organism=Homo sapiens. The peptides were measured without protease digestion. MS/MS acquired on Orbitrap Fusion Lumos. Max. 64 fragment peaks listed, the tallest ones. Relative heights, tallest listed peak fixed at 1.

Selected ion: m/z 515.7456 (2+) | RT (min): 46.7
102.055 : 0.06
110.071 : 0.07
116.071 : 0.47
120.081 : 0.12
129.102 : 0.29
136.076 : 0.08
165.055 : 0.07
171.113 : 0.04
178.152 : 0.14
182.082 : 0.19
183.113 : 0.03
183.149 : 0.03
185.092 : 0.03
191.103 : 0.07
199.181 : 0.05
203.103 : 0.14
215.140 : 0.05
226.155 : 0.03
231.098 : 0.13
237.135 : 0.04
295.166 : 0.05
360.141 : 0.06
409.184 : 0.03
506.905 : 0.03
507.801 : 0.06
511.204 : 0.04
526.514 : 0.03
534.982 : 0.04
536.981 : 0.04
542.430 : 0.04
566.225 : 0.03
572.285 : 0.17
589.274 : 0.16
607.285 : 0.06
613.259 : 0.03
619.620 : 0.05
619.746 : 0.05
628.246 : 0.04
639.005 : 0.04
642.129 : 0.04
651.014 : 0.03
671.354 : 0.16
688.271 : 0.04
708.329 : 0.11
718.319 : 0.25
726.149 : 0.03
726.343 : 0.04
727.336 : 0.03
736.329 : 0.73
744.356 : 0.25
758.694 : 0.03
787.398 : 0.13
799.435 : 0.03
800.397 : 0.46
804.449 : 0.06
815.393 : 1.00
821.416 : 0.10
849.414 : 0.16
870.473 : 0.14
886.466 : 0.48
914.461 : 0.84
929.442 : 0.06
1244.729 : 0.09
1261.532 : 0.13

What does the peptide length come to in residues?
The peptide is 8 residues long.

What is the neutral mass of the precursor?
1029.477 Da. Working: subtract the proton mass 1.00728 from the m/z, then multiply by 2.

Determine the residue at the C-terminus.
Tyrosine (Y)

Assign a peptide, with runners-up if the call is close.
#1 TEEVFRSY (fairly confident, 95%)

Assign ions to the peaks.
- 102.06: imm E
- 120.08: imm F
- 136.08: imm Y
- 182.08: y1
- 203.10: a2
- 231.10: b2
- 360.14: b3
- 572.29: y4
- 671.35: y5
- 800.40: y6
- 821.42: a7
- 849.41: b7
- 929.44: y7

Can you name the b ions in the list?
b2, b3 and b7.